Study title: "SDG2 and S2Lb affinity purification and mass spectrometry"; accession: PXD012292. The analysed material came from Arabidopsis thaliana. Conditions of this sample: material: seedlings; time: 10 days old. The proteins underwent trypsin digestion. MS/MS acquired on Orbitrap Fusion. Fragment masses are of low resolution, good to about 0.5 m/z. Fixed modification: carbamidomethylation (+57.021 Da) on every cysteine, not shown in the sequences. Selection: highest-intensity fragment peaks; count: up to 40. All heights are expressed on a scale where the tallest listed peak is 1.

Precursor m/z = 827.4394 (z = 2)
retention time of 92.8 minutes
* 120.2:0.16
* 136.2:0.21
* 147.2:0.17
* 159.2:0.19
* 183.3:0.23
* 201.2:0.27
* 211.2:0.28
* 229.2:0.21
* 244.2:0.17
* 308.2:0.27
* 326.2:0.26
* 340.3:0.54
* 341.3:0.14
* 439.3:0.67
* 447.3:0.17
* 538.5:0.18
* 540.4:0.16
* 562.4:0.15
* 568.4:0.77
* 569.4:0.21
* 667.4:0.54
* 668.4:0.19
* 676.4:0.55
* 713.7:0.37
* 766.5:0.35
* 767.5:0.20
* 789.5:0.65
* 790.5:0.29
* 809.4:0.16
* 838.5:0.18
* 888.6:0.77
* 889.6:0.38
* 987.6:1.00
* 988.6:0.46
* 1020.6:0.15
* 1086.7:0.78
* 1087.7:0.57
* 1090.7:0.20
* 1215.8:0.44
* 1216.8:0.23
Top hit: [+26.0157]-DSPLEVVVLNDSGGVK (highly likely)
Calculated monoisotopic mass: 1652.8621 Da; Mass error: +1.3 ppm; Explained intensity: 82%; Bonds covered: 11 of 15; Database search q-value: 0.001; Observed mass: 1652.864 Da; Residues whose order the peaks leave open: D1-S2, S12-V15
Assigned peaks: y10 = 987.6, y11 = 1086.7, y9 = 888.6, b5 = 568.4, b4 = 439.3, y8 = 789.5, y11 M+1 = 1087.7, y7 = 676.4, b6 = 667.4, y10 M+1 = 988.6, y12 = 1215.8, y9 M+1 = 889.6, y14^2 = 713.7, b7 = 766.5, y8 M+1 = 790.5, b2-18 = 211.2, a2 = 201.2, b3-18 = 308.2, b3 = 326.2, y12 M+1 = 1216.8, b2 = 229.2, b5 M+1 = 569.4, b7 M+1 = 767.5, b6 M+1 = 668.4, y1 = 147.2, y5 = 447.3, a5 = 540.4, y6 = 562.4